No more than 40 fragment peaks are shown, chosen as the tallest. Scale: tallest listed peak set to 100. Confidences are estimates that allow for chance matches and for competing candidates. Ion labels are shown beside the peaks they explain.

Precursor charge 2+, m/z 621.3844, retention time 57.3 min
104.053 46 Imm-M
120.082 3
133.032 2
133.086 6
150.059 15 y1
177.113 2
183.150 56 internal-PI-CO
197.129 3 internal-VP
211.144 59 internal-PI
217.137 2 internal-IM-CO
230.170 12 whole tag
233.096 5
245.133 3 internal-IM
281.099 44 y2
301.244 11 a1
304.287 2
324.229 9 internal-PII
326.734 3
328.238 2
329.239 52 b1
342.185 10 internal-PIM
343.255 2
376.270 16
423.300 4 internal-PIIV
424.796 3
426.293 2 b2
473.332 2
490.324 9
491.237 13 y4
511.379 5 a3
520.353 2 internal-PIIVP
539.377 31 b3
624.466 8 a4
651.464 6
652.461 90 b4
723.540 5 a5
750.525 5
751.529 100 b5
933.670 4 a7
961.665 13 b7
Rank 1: [TMT6plex]-VPIIVPIMM
ID confidence: 99%
Could also be: none close
Modified residues: a TMT 6/10/11-plex tag on the N-terminus
Precursor mass error: +4.2 ppm
Bonds covered: 7 of 8
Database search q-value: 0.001
Cleavage: one end was not made by the enzyme

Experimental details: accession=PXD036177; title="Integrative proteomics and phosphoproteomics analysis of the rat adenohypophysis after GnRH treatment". Organism: Rattus norvegicus. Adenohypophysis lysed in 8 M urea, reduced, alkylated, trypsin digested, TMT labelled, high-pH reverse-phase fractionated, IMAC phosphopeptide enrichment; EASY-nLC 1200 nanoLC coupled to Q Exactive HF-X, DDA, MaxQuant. The peptides result from digestion with trypsin. Peptides were fragmented with HCD.